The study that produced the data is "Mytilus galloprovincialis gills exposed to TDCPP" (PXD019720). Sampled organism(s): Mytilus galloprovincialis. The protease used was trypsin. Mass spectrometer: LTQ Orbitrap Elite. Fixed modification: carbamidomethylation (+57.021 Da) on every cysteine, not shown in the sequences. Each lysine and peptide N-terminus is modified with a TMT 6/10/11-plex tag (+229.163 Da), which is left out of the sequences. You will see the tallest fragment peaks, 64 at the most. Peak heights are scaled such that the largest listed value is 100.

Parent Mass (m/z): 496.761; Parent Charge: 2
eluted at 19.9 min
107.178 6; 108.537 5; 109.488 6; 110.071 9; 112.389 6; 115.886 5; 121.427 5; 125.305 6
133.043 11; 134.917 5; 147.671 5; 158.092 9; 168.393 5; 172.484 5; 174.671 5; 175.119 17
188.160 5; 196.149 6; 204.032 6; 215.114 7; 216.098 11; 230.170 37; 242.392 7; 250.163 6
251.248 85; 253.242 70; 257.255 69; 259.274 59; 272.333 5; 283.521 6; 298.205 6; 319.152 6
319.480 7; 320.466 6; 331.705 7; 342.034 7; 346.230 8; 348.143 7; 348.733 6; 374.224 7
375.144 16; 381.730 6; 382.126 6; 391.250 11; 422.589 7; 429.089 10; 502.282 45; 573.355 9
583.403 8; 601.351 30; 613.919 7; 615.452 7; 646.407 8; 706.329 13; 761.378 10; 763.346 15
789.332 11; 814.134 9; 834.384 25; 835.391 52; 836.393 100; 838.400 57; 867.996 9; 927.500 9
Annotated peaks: {"y1": 175.12, "y6": 706.33, "b2": 374.22, "b3": 502.28, "b4": 601.35, "b5": 761.38, "y1-NH3": 158.09, "y2-NH3": 215.11, "y3-NH3": 375.14, "a2": 346.23, "a4": 573.36, "immonium C(cam)": 133.04, "cleaved tag": 230.17}
Proposed peptide: GSQVCGR
Chance of being right: 95%
Elemental formula: C36[13C]4H70N13[15N]O13S
Monoisotopic mass: 991.5072 Da
Matched intensity: 21%
Bond coverage: 6 of 6
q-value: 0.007
Protein: Ectoine hydroxylase (MGAL_10B050214, A0A8B6EA29)
Position in protein: 160-166
Taxon: Mytilus galloprovincialis
Observed mass: 991.507 Da